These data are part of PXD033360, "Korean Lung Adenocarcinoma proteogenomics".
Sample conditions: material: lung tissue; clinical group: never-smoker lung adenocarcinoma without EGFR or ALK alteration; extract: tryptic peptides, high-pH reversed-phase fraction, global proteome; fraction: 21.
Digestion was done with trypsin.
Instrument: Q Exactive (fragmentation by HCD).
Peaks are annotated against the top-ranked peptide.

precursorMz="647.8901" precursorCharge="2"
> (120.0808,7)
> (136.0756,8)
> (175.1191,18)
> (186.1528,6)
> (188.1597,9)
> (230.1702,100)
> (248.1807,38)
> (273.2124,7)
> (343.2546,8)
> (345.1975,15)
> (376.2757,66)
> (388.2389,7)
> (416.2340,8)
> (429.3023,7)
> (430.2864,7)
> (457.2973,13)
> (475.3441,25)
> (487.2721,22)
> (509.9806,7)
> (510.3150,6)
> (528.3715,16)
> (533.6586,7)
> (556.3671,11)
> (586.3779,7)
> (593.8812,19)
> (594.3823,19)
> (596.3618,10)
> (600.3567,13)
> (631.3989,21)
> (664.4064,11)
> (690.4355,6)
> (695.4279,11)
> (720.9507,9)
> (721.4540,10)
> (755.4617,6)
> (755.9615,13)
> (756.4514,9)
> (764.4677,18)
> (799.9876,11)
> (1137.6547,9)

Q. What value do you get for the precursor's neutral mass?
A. The expression (m/z − 1.00728) × 2 evaluates to 1293.766 Da.

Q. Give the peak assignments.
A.
m/z 376.2757: y1 +K[TMT6plex]
m/z 596.3618: y3 +GY
m/z 695.4279: y4 +V
m/z 345.1975: b1 +[TMT6plex]-D
m/z 416.2340: b2 +A
m/z 487.2721: b3 +A
m/z 600.3567: b4 +I
m/z 756.4514: b6 +VG
m/z 388.2389: a2
m/z 136.0756: imm(Y)
m/z 230.1702: whole tag

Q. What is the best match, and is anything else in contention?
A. [TMT6plex]-DAAIVGYK[TMT6plex]
How sure: 99%

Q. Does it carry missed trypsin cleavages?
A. None.

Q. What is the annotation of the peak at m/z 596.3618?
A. Ion: y3. m/z: 596.3618. Corresponds to the last 3 residues (GYK), charge 1+.

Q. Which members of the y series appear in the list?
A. y1, y3 and y4.